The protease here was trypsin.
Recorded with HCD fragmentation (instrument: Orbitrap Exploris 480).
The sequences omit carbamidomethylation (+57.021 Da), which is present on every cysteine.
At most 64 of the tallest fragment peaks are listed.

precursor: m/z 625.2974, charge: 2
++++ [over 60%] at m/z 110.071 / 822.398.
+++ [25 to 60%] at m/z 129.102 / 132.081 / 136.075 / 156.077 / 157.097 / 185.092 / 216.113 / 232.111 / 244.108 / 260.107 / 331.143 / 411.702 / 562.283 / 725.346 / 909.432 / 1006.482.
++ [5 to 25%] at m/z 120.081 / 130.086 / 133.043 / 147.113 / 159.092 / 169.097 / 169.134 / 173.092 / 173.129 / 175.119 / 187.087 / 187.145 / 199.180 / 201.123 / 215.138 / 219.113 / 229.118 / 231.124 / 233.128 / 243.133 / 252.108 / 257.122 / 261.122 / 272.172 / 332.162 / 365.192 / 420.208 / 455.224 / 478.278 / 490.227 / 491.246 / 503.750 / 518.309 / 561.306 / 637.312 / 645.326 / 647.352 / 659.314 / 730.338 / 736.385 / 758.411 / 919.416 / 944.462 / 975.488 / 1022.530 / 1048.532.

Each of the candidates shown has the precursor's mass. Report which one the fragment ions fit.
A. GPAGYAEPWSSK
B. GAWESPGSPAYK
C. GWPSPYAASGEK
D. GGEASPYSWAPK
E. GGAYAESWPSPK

Answer: C (GWPSPYAASGEK). The b and y ions that match come to 1 for A, 1 for B, 11 for C, 3 for D and 1 for E.

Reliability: 99%
Peak identities: y8 = 822.398, y8²⁺ = 411.702, imm. Y = 136.075, y10 = 1006.482, a2 = 216.113, b2 = 244.108, y6 = 562.283, y9 = 909.432, y1-H2O = 129.102, y7 = 725.346, y1 = 147.113, y5 = 491.246, y4 = 420.208, y1-NH3 = 130.086, imm. W = 159.092, PYAAS internal = 490.227, PYA internal = 332.162, y10²⁺ = 503.750